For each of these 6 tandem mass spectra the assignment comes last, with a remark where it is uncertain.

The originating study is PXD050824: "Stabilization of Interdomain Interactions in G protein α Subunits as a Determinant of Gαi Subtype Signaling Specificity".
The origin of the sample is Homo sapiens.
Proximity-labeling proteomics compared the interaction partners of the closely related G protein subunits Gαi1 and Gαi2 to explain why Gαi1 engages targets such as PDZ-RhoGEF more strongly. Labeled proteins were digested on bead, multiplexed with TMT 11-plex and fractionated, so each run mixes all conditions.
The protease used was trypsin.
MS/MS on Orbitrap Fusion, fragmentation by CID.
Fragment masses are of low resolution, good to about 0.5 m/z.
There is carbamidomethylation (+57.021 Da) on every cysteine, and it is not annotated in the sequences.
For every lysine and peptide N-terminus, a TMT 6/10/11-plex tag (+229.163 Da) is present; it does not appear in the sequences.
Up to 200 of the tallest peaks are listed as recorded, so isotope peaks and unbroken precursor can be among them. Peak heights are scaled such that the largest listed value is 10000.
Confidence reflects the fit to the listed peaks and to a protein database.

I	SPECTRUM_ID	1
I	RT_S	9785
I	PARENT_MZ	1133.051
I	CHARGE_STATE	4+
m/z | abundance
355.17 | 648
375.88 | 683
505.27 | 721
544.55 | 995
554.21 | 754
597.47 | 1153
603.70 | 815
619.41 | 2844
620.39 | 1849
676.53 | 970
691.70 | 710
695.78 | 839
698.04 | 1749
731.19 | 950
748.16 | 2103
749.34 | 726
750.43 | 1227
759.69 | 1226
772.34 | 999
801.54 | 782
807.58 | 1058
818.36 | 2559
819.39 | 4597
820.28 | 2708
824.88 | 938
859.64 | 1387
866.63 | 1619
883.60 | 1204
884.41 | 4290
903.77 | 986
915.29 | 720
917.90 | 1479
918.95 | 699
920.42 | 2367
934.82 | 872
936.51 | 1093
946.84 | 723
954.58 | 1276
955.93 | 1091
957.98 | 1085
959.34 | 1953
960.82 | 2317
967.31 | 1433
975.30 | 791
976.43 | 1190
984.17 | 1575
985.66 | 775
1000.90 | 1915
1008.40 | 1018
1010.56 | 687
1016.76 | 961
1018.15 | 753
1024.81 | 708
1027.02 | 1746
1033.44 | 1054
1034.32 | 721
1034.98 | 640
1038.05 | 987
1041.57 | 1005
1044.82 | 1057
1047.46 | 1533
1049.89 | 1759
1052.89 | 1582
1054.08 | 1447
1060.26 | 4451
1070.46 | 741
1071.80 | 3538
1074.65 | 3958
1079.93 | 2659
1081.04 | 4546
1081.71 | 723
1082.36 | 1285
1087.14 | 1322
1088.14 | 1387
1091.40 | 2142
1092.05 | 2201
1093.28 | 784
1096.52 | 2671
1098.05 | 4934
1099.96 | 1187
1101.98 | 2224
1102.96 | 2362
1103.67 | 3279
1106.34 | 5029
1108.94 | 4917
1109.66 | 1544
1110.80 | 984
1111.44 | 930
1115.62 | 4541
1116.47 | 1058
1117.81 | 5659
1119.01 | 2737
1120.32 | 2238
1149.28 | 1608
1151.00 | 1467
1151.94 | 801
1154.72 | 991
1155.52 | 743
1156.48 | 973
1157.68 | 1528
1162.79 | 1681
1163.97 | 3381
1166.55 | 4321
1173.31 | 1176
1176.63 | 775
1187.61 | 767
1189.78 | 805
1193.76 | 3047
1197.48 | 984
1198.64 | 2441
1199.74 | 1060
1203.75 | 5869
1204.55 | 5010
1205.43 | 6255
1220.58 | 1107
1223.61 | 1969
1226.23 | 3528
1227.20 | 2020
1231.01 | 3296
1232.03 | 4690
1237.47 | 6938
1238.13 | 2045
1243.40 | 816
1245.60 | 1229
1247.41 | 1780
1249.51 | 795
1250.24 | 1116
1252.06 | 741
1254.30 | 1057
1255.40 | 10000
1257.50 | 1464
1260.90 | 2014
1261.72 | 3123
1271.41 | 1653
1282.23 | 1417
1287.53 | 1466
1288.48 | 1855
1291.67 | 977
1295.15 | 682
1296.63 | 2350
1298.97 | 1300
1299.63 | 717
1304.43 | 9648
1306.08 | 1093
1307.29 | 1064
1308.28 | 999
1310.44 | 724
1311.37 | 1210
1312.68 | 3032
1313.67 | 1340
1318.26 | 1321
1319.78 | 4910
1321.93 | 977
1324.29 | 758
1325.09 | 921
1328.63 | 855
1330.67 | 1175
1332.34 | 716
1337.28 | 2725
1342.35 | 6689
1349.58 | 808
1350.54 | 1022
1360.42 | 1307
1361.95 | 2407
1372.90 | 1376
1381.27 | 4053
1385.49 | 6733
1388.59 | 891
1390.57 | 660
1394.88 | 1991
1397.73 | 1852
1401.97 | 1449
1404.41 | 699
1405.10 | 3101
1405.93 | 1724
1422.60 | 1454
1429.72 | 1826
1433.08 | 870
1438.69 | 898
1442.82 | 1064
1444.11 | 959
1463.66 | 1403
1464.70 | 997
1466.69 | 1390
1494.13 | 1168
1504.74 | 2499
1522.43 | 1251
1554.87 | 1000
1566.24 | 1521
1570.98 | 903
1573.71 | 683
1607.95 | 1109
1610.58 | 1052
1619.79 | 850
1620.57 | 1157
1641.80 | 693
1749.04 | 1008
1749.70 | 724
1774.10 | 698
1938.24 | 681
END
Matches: {"MEENHHSTAEELQATLQELSDQQQMVQELTAENEK at M+2": "toss-up", "MEEN[Deamidated]HHSTAEELQATLQELSDQQQMVQELTAENEK at M+1": "long shot"}
Identified fragments, taking the likeliest candidate: 505.27 -> y2 | 619.41 -> y3 or b3 | 801.54 -> y5-H2O | 819.39 -> y5 | 820.28 -> y5 iso1 | 883.60 -> b13++ | 920.42 -> y6 | 1010.56 -> y15++ | 1033.44 -> y7 | 1034.32 -> y7 iso1 | 1081.04 -> b17-H2O++ | 1154.72 -> b18++ | 1162.79 -> y8 | 1249.51 -> b9-NH3

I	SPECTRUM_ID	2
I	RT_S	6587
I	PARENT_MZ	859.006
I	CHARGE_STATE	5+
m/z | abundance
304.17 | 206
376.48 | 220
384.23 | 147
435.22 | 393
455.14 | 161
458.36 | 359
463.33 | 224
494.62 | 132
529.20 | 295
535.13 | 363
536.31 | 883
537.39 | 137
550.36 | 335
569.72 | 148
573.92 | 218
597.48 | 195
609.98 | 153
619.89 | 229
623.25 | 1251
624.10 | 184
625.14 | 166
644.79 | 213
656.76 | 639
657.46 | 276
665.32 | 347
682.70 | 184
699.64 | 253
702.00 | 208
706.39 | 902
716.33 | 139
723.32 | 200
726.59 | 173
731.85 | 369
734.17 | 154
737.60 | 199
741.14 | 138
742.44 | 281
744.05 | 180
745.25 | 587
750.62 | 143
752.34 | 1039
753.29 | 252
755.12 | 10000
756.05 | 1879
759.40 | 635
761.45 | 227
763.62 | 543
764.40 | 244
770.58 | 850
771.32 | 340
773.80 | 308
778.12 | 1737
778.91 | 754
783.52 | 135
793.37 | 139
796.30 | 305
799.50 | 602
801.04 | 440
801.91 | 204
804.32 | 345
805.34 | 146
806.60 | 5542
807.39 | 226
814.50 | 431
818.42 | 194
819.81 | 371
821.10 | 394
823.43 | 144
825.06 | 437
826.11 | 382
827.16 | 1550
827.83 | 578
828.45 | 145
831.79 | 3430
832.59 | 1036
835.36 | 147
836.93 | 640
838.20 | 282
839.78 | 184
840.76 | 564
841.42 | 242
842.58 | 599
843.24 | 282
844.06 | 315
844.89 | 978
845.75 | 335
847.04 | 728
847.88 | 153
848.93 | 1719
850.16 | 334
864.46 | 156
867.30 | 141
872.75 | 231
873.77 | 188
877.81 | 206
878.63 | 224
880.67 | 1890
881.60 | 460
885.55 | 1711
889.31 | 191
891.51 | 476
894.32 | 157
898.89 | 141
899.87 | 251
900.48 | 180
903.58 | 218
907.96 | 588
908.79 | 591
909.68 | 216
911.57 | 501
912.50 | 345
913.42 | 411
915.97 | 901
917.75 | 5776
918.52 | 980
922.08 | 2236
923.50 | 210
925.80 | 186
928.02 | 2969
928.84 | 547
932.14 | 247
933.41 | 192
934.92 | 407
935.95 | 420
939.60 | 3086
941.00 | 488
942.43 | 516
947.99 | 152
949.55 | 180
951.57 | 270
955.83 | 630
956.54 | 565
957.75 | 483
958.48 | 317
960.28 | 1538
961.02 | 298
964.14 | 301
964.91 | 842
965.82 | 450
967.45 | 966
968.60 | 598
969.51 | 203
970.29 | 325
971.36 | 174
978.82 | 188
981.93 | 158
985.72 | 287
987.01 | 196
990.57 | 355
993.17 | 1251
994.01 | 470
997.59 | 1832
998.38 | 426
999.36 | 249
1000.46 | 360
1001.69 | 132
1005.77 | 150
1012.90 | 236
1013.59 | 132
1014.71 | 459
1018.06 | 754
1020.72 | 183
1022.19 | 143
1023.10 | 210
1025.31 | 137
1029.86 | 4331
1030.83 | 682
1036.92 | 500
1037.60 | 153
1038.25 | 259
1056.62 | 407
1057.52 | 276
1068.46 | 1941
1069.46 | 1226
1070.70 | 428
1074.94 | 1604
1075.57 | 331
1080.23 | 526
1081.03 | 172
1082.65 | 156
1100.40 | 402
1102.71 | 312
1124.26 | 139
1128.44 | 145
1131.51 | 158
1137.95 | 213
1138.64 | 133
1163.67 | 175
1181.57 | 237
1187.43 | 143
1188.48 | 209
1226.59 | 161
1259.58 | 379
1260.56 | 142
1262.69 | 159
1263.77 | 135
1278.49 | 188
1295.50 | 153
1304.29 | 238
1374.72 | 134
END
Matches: {"YTAAPHPLLSLDPHFSHDGTSSGDSSSGGLTSQESTMER at M+2": "near certain"}
Organism: Homo sapiens
Identified fragments: 304.17 -> y2 | 435.22 -> y3 | 536.31 -> y4 | 537.39 -> y4 iso1 | 623.25 -> y5 | 624.10 -> y5 iso1 | 752.34 -> y6 | 753.29 -> y6 iso1 | 755.12 -> b12++ | 928.02 -> y27+++ | 939.60 -> a7 | 967.45 -> y8 or b7 | 1068.46 -> y9 | 1069.46 -> y9 iso1 | 1074.94 -> b30+++ | 1181.57 -> y10

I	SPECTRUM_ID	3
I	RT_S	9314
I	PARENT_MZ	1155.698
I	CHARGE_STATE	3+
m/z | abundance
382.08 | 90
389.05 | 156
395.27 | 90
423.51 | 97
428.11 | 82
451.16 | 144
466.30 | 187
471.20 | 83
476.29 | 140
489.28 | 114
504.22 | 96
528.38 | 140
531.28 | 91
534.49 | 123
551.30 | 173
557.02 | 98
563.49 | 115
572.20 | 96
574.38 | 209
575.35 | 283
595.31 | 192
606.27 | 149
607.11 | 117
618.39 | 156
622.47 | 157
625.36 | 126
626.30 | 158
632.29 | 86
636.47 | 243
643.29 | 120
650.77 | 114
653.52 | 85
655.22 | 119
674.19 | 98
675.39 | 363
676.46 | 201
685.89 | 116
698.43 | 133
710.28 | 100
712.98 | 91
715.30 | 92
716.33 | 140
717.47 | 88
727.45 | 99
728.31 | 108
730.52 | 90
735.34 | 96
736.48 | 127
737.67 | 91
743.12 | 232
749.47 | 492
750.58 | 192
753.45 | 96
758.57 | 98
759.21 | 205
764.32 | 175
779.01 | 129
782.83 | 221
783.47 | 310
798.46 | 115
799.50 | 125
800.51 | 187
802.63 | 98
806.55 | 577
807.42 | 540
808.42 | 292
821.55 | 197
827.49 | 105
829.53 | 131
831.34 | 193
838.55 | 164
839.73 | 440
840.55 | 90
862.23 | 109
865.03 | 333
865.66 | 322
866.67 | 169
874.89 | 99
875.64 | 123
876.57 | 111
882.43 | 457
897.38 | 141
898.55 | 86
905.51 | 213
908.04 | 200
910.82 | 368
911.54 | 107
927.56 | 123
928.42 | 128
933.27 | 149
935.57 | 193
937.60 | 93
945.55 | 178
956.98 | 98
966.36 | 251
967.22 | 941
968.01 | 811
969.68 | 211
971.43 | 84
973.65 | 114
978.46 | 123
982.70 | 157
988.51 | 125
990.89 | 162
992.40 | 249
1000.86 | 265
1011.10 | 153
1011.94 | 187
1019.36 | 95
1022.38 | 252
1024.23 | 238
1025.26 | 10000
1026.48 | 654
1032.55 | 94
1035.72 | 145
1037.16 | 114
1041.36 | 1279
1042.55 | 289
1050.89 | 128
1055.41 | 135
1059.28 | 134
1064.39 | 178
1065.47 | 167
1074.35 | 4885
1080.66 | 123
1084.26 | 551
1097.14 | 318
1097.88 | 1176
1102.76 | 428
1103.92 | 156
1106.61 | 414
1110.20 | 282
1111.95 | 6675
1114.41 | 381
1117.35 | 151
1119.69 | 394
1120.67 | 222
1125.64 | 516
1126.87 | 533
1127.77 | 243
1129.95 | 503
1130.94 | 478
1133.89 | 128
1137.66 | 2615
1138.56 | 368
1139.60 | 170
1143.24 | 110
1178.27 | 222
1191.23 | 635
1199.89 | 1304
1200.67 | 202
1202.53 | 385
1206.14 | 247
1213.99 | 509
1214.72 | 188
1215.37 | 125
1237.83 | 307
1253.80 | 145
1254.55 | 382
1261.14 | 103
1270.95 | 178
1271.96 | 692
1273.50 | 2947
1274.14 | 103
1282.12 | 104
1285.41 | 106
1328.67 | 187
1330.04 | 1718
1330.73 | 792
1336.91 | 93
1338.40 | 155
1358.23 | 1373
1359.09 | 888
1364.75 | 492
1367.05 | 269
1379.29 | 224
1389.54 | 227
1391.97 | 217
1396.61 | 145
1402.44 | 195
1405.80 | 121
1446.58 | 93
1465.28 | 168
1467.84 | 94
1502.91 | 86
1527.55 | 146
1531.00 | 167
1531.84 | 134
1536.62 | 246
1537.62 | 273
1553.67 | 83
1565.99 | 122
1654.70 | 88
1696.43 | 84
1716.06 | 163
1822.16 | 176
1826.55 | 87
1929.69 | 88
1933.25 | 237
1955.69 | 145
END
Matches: {"DN[Deamidated]VTSPLPSLLVVIAAIFIGFFLGKFIL at M+1": "toss-up", "DNVTSPLPSLLVVIAAIFIGFFLGKFIL at M+2": "long shot"}
Identified fragments, taking the likeliest candidate: 749.47 -> y4 | 750.58 -> y4 iso1 | 806.55 -> y5 | 1025.26 -> b25+++ | 1041.36 -> b18++ | 1097.88 -> b19++ | 1111.95 -> b27+++ | 1199.89 -> b21++ | 1273.50 -> b22++ | 1330.04 -> b23++ | 1358.23 -> b24++

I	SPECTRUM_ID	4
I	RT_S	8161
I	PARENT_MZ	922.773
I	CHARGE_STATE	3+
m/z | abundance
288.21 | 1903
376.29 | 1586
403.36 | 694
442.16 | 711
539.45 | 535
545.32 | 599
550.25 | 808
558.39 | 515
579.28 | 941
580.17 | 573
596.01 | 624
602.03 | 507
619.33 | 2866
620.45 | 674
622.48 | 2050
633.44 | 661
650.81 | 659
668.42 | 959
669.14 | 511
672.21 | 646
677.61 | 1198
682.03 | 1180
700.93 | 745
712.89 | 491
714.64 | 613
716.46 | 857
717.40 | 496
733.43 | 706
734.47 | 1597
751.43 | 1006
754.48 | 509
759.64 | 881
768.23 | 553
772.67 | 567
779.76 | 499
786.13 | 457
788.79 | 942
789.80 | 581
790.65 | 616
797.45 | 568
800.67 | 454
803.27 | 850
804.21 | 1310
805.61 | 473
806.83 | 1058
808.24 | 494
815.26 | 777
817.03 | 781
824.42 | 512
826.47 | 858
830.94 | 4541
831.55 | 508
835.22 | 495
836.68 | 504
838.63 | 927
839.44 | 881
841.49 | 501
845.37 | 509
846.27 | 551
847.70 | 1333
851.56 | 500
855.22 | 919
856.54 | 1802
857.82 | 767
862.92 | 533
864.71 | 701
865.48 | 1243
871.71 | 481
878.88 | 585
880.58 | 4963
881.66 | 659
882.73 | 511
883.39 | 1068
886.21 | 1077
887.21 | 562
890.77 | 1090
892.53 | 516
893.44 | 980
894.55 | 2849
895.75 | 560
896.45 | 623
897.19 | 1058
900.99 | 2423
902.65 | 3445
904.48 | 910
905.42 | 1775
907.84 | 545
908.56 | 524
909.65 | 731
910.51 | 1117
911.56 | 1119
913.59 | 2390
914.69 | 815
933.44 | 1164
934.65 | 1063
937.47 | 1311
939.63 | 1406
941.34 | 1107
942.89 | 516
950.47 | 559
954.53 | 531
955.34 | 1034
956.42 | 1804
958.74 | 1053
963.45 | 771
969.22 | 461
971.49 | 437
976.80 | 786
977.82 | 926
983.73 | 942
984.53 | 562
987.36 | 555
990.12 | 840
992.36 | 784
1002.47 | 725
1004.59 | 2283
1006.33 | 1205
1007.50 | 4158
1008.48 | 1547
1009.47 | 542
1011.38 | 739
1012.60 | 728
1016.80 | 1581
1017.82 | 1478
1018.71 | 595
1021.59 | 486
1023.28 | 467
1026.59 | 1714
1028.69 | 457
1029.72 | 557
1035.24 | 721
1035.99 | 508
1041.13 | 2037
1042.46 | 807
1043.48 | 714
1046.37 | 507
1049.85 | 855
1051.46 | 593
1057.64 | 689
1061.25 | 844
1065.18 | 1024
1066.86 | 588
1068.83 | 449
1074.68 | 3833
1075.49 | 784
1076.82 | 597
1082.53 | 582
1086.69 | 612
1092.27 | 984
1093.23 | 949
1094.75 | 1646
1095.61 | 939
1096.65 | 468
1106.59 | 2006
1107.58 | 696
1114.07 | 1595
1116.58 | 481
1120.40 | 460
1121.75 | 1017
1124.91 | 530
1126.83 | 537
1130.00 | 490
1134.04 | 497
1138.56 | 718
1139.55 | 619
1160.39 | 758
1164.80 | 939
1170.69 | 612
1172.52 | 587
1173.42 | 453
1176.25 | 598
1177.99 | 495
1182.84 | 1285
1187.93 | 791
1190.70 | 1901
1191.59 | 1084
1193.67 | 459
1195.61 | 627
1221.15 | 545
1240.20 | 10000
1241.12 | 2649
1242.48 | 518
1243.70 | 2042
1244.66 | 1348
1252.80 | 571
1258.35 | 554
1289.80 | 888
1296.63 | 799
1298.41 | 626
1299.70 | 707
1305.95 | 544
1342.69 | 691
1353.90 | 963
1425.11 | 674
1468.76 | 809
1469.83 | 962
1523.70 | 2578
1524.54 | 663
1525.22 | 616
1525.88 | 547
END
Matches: {"YWPQEAGEYAVHVLCN[Deamidated]SEDIR": "near certain"}
Organism: Homo sapiens
Identified fragments: 288.21 -> y2 | 403.36 -> y3 | 579.28 -> b2 | 619.33 -> y5 | 620.45 -> y5 iso1 | 622.48 -> y10++ | 734.47 -> y6 | 830.94 -> b12++ | 880.58 -> b13++ | 894.55 -> y7 | 933.44 -> b5 | 1004.59 -> b6 | 1007.50 -> y8 | 1008.48 -> y8 iso1 | 1074.68 -> b16++ | 1094.75 -> y19++ | 1106.59 -> y9 | 1107.58 -> y9 iso1 | 1182.84 -> b18++ | 1190.70 -> b8 | 1191.59 -> b8 iso1 | 1240.20 -> b19++ | 1243.70 -> y10 | 1244.66 -> y10 iso1 | 1342.69 -> y11 | 1353.90 -> b9 | 1523.70 -> b11 | 1524.54 -> b11 iso1

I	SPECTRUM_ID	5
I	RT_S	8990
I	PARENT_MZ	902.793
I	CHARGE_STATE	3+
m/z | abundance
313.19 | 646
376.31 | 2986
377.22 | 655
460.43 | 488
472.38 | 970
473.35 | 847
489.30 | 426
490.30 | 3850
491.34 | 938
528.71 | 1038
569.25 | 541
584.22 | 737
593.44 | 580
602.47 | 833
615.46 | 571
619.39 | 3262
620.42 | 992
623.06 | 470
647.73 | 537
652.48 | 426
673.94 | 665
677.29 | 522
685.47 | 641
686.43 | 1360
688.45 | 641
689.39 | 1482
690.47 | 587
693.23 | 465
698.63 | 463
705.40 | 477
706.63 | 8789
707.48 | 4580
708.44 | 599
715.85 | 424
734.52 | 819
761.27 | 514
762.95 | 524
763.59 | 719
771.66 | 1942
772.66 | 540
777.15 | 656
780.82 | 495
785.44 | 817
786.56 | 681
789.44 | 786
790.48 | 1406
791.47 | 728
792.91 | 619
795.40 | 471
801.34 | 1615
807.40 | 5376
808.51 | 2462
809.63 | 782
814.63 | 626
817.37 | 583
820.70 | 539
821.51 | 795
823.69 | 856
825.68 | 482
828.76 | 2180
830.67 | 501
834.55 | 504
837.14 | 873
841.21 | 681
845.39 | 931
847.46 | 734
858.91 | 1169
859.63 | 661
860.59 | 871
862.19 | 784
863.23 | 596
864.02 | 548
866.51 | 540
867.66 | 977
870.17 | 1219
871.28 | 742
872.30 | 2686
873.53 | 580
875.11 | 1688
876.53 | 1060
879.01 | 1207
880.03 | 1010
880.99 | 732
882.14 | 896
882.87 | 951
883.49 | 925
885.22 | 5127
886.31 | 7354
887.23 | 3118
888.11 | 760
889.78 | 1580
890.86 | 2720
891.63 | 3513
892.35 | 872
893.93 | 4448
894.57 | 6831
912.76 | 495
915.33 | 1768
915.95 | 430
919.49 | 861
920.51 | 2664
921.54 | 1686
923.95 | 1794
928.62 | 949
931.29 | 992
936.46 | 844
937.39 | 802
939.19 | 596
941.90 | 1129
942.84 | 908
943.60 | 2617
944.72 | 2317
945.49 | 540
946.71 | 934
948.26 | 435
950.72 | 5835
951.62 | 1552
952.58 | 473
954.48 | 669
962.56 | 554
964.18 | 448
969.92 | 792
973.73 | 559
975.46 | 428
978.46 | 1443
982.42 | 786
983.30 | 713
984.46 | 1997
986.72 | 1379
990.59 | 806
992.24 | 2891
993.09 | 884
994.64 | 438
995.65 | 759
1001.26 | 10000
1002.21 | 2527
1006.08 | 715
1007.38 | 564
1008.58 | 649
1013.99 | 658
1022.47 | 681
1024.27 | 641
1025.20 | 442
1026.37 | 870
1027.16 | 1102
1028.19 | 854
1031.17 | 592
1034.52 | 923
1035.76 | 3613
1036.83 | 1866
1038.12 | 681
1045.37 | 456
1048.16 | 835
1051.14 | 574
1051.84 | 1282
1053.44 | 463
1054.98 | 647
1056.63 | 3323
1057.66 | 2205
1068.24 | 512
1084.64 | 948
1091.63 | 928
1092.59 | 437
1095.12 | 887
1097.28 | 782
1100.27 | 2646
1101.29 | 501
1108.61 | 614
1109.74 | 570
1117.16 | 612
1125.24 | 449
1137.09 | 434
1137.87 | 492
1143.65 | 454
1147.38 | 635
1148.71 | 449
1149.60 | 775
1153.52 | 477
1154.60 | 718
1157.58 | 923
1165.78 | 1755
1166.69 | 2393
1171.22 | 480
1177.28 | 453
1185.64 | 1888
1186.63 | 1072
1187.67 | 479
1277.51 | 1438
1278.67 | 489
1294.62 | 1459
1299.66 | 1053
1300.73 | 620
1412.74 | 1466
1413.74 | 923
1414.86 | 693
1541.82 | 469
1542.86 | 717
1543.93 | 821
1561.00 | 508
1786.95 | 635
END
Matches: {"NNN[Deamidated]IDAAIENIENMLTSENK": "toss-up", "NN[Deamidated]NIDAAIENIENMLTSENK": "long shot", "N[Deamidated]NNIDAAIENIENMLTSENK": "long shot"}
Organism: Homo sapiens
Identified fragments, taking the likeliest candidate: 376.31 -> y1 | 377.22 -> y1 iso1 | 472.38 -> y2-H2O or b7++ | 490.30 -> y2 | 491.34 -> y2 iso1 | 619.39 -> y3 | 620.42 -> y3 iso1 | 686.43 -> b4 | 688.45 -> y4-H2O | 689.39 -> y4-NH3 | 690.47 -> y4-NH3 iso1 | 706.63 -> y4 or b11++ | 771.66 -> b12++ | 790.48 -> y5-NH3 | 791.47 -> y5-NH3 iso1 | 801.34 -> b5 | 807.40 -> y5 | 808.51 -> y5 iso1 | 828.76 -> b13++ | 872.30 -> b6 | 882.87 -> y13++ | 885.22 -> b14-H2O++ | 893.93 -> b14++ | 920.51 -> y6 | 921.54 -> y6 iso1 | 943.60 -> b7 | 950.72 -> b15++ | 992.24 -> b16-H2O++ | 1001.26 -> b16++ | 1034.52 -> y7-NH3 | 1035.76 -> b17-H2O++ | 1056.63 -> b8 | 1057.66 -> b8 iso1 | 1100.27 -> b18-H2O++ | 1165.78 -> y8 | 1185.64 -> b9 | 1186.63 -> b9 iso1 | 1294.62 -> y9 | 1299.66 -> b10 | 1300.73 -> b10 iso1 | 1412.74 -> b11 | 1413.74 -> b11 iso1 | 1541.82 -> b12 | 1786.95 -> b14

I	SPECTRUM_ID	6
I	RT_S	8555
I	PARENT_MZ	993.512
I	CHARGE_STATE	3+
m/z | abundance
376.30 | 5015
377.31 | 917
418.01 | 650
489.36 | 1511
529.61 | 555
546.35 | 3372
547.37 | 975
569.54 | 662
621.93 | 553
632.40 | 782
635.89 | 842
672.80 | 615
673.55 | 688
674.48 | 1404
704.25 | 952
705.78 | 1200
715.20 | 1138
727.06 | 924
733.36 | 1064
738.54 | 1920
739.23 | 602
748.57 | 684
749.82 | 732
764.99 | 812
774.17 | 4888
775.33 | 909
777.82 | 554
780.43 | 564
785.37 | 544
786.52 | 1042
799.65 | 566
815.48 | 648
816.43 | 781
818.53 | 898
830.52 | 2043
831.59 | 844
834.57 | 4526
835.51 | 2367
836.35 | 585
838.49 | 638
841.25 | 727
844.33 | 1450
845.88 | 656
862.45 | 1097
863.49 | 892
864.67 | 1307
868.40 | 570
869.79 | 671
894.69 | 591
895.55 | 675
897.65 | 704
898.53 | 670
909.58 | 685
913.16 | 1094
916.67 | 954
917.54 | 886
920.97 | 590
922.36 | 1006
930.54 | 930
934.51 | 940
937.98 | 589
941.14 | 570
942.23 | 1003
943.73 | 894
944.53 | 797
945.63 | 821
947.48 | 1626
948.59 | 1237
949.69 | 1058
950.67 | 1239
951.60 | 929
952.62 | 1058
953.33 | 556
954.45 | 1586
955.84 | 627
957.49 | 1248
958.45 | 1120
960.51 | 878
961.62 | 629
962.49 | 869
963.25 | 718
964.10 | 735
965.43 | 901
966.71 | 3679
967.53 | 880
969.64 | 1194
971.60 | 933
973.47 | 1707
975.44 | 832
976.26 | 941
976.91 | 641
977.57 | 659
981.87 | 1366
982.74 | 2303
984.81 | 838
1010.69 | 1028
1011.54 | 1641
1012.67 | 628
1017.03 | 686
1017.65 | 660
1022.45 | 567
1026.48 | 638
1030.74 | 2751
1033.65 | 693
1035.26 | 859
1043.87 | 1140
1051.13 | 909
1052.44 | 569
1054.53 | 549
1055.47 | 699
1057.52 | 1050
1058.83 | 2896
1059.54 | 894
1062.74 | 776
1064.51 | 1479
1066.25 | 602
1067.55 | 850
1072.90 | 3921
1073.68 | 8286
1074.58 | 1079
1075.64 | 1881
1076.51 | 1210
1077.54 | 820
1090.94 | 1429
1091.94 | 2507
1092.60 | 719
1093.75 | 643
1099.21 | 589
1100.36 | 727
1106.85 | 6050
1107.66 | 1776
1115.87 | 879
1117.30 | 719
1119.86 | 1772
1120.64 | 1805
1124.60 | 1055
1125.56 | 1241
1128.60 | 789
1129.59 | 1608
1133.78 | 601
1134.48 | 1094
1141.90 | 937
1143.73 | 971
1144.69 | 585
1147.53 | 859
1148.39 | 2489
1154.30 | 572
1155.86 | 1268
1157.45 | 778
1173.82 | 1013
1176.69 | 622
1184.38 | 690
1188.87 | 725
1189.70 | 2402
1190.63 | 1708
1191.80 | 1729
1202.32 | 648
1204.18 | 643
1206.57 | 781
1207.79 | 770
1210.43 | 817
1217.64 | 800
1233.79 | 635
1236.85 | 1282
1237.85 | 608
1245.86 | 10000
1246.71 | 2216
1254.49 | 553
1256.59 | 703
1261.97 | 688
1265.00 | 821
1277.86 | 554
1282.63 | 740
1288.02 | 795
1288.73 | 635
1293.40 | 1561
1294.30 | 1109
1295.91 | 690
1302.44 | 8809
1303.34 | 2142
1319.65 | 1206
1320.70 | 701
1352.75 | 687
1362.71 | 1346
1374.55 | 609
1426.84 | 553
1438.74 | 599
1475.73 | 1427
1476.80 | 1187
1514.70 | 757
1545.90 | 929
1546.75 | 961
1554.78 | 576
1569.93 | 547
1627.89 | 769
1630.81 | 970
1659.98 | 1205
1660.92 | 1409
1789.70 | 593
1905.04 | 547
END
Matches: {"WNTDN[Deamidated]TLGTEIAIEDQICQGLK": "toss-up", "WN[Deamidated]TDNTLGTEIAIEDQICQGLK": "long shot"}
Organism: Homo sapiens
Identified fragments, taking the likeliest candidate: 376.30 -> y1 | 377.31 -> y1 iso1 | 489.36 -> y2 | 546.35 -> y3 | 547.37 -> y3 iso1 | 674.48 -> y4 | 738.54 -> b11++ | 774.17 -> b12++ | 830.52 -> b13++ | 834.57 -> y5 | 835.51 -> y5 iso1 | 930.54 -> y6-NH3 | 947.48 -> y6 | 948.59 -> y6 iso1 | 952.62 -> y15++ or b15++ | 962.49 -> b6 | 1057.52 -> b7-H2O or y7-H2O | 1059.54 -> y17++ | 1072.90 -> b17++ | 1075.64 -> y7 or b7 | 1117.30 -> y18++ | 1245.86 -> b20++ | 1302.44 -> b21++ | 1319.65 -> y9 | 1320.70 -> y9 iso1 | 1362.71 -> b10 | 1475.73 -> b11 | 1476.80 -> b11 iso1 | 1546.75 -> b12 | 1659.98 -> b13 | 1660.92 -> b13 iso1